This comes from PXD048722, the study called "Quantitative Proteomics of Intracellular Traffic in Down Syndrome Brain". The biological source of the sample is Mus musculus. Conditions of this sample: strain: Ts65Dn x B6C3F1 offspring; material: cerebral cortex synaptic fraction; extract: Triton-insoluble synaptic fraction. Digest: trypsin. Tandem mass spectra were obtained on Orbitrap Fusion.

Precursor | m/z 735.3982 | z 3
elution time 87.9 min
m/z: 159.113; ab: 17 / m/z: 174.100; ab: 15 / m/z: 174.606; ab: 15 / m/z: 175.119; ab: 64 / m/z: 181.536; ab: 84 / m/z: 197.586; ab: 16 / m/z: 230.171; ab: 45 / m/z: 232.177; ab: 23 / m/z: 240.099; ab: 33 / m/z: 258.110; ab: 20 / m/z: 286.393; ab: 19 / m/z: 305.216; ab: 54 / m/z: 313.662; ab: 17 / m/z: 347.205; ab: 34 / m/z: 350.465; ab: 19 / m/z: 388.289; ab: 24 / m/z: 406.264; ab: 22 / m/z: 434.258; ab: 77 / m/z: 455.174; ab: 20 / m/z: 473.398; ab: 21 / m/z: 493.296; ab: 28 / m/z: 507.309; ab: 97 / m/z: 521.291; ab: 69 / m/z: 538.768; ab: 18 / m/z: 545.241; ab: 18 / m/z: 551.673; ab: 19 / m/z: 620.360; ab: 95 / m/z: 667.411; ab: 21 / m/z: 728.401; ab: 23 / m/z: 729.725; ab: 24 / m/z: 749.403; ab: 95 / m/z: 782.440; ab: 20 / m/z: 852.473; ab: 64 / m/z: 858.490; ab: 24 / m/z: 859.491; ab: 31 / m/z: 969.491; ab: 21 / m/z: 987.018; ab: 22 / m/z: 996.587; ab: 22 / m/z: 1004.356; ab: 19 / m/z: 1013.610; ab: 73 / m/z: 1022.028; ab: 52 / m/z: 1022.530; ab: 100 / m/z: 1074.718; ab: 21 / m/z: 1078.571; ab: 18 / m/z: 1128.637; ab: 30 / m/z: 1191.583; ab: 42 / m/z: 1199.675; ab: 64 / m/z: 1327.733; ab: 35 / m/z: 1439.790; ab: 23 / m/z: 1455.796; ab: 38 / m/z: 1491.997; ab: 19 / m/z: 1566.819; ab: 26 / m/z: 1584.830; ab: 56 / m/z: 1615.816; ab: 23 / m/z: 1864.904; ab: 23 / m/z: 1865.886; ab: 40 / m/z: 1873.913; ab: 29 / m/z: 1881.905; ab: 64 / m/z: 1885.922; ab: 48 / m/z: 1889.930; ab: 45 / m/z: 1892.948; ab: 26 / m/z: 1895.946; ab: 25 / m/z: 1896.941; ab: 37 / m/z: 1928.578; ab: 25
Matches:
* (+304.21)-ESVEQQADSFK(+304.21)ATR (near certain, 99%)
Elemental formula: C82[13C]14H156N22[15N]4O32
Error: -0.1 ppm
Explained intensity: 49%
Bond coverage: 10 of 13
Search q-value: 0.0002
Neutral mass: 2203.173 Da
Assigned peaks: 175.119 is y1 | 347.205 is y3 | 1013.610 is y6 | 507.309 is y6++ | 1128.637 is y7 | 1199.675 is y8 | 1327.733 is y9 | 1455.796 is y10 | 728.401 is y10++ | 1584.830 is y11 | 434.258 is b1 | 521.291 is b2 | 620.360 is b3 | 749.403 is b4 | 1191.583 is b8 | 996.587 is y6-NH3 | 1566.819 is y11-H2O | 406.264 is a1 | 493.296 is a2 | 729.725 is prec-NH3+++ | 240.099 is int EQ-H2O | 258.110 is int EQ | 667.411 is int SFK(+304.21) | 782.440 is int DSFK(+304.21) | 305.216 is intact tag